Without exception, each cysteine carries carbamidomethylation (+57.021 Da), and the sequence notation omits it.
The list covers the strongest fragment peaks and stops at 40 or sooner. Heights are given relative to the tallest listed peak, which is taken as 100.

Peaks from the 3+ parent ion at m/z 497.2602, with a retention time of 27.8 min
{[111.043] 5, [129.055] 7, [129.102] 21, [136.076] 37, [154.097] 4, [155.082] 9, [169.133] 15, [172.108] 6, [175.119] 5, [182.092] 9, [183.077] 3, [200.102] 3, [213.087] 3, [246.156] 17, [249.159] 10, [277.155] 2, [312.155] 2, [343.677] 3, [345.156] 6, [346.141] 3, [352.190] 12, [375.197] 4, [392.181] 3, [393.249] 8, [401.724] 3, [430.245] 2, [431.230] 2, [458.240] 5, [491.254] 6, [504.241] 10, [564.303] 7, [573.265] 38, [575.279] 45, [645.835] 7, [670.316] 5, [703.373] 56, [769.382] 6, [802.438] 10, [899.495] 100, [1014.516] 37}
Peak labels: {"y8": 899.495, "y6": 703.373, "y5": 575.279, "b5-H2O": 573.265, "imm Y": 136.076, "y9": 1014.516, "y2": 246.156, "y6++": 352.190, "y7": 802.438, "int YI-CO": 249.159, "y4": 504.241, "b2-H2O": 182.092, "y11++": 645.835, "y10++": 564.303, "parent-H2O+++": 491.254, "b7-H2O": 769.382, "b3-H2O": 345.156, "a2": 172.108, "b4-H2O": 458.240, "b6-H2O": 670.316, "y1": 175.119, "y3": 375.197, "b2": 200.102, "b3-NH3": 346.141, "y7++": 401.724, "y6-NH3++": 343.677, "b2-NH3": 183.077, "int YID": 392.181, "int DP": 213.087, "int DPV": 312.155, "int YI": 277.155}
Best match: QAYIDPVKAEEAR, secure, 99%
Molecular formula: C65H104N18O22; Error: +1.0 ppm; Matched intensity: 86%; Backbone bonds with an ion: 11 of 12; From protein: STI1 domain-containing protein (SMACR_01394, A0A8S8ZUE7); Residues: 376-388; Species: Sordaria macrospora; Precursor neutral mass: 1488.759 Da

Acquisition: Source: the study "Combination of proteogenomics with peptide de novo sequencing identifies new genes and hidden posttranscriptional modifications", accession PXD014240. The sample was taken from Sordaria macrospora. Digest: trypsin.